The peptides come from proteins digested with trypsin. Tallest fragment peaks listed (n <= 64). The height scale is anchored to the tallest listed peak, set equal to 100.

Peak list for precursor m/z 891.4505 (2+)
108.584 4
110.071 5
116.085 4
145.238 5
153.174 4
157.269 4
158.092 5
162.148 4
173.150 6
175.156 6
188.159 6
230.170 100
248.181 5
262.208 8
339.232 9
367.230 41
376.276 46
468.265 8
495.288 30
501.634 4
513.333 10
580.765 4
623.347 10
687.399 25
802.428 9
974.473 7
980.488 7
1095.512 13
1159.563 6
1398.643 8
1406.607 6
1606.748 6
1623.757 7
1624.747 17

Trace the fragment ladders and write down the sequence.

The 2+ precursor ion, m/z 891.4505, has neutral mass 1780.886 Da.

y ladder as read from the C-terminus, with water plus a proton (19.018) as the base:
y1 376.276: +357.258 = K(+229.16)
y2 513.333: +137.057 = H
y4 687.399: +174.066 = possibly S + S
y5 802.428: +115.029 = D
y7 974.473: +172.045 = possibly D + G (order not shown)
y9 1159.563: +185.090 = possibly A + N, or G + Q (order not shown)
The last y ion falls 622.33 short of MH+, which corresponds to a gap, not read here

b-ion ladder, read starting at the N-terminus, from a single proton (1.007):
b1 367.230: +366.223 = H with the terminal +229.16
b2 495.288: +128.058 = Q
b3 623.347: +128.059 = Q
b 980.488: +357.141 = a gap, not read here
b 1095.512: +115.024 = D

These steps get as far as [TMT6plex]-HQQ<gap 185.090><gap 172.045>D<gap 174.066>HK[TMT6plex], leaving the gaps open.

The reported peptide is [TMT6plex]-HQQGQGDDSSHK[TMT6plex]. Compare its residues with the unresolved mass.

The gap of 185.090 is GQ, calculated 185.080.
The gap of 172.045 is GD, calculated 172.048.
The gap of 174.066 is SS, calculated 174.064.
Whole peptide: calculated 1780.886 Da, measured 1780.886.

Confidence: 0.99
Interpreted peaks: y1+ 376.276 | y2+ 513.333 | y4+ 687.399 | y5+ 802.428 | y7+ 974.473 | y9+ 1159.563 | b1+ 367.230 | b2+ 495.288 | b3+ 623.347 | b7+ 980.488 | b8+ 1095.512 | y11-NH3+ 1398.643 | a1+ 339.232 | imm(H) 110.071 | intact tag 230.170